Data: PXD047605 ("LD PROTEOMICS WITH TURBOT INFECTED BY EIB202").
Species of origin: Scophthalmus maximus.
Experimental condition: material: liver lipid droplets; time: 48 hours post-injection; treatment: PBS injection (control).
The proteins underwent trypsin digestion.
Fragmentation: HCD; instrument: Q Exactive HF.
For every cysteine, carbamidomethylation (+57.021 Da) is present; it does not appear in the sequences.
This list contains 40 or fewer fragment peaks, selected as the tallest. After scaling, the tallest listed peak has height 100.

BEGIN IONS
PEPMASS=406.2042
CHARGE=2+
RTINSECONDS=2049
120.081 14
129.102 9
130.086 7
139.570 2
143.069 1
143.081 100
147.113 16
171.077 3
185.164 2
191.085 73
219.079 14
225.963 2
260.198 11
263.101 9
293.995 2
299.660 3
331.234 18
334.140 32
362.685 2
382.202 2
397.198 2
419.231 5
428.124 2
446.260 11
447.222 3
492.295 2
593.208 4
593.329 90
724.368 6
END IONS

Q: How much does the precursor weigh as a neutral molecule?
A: The m/z less the proton mass (1.00728), all multiplied by 2, is 810.394 Da.

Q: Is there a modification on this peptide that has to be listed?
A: Yes (deamidation on N4).

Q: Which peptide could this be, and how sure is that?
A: SMFN[Deamidated]ALK
Posterior probability: 99%

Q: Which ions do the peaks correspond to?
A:
* 147.113 = y1 +K
* 260.198 = y2 +L
* 331.234 = y3 +A
* 446.260 = y4 +N[Deamidated]
* 593.329 = y5 +F
* 724.368 = y6 +M
* 362.685 = y6²⁺
* 219.079 = b2 +SM
* 129.102 = y1-H2O
* 130.086 = y1-NH3
* 191.085 = a2
* 397.198 = parent-H2O²⁺
* 263.101 = int FN[Deamidated]
* 334.140 = int FN[Deamidated]A
* 447.222 = int FN[Deamidated]AL
* 120.081 = immonium F

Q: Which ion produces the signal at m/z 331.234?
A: m/z: 331.234 | Ion: y3 | Description: the last 3 residues (ALK), charge 1+

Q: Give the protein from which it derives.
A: lysophospholipase (F2P81_010505, A0A6A4T323), residues 26 to 32; it is shared, with other genes numbering 2.

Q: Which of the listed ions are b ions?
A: b2.